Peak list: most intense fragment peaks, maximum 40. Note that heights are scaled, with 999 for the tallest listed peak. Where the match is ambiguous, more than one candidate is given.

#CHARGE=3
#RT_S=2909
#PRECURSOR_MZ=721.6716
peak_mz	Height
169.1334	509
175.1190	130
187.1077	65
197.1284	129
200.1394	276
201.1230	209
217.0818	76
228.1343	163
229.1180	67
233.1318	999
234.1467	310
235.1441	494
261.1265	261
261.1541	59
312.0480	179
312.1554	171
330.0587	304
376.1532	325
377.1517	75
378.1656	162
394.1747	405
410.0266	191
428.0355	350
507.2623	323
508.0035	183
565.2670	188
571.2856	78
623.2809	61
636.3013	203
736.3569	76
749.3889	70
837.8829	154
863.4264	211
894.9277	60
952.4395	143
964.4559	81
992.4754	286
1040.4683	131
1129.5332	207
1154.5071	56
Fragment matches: {"b2-CH4SO": 197.1284, "internal NI-CO": 200.1394, "internal LS": 201.1230, "internal SE": 217.0818, "internal NI": 228.1343, "internal ID": 229.1180, "a2": 233.1318, "y2": 234.1467, "b2": 261.1265, "b3-CH4SO": 312.1554, "b3": 376.1532, "y3-NH3": 377.1517, "y3": 394.1747, "y4": 507.2623, "y9^2": 565.2670, "y5": 636.3013, "y6": 749.3889, "y14^2": 837.8829, "y7": 863.4264, "y8": 992.4754, "y9": 1129.5332}
Call: M(+15.99)IDLSEESLHENIEIC(+57.02)SK - 0.99
Modified residues: oxidation on M1 and carbamidomethylation on C16
Calculated mass: 2161.9871 Da
Mass error: +2.7 ppm
Share of listed intensity explained: 61%
Backbone bonds with an ion: 11 of 17
Neutral mass: 2161.993 Da

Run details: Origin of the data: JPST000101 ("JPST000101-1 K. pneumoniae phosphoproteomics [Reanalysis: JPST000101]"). Biological source: Klebsiella pneumoniae. Peptides were produced with trypsin as the protease. Mass spectrometer used: TripleTOF 5600.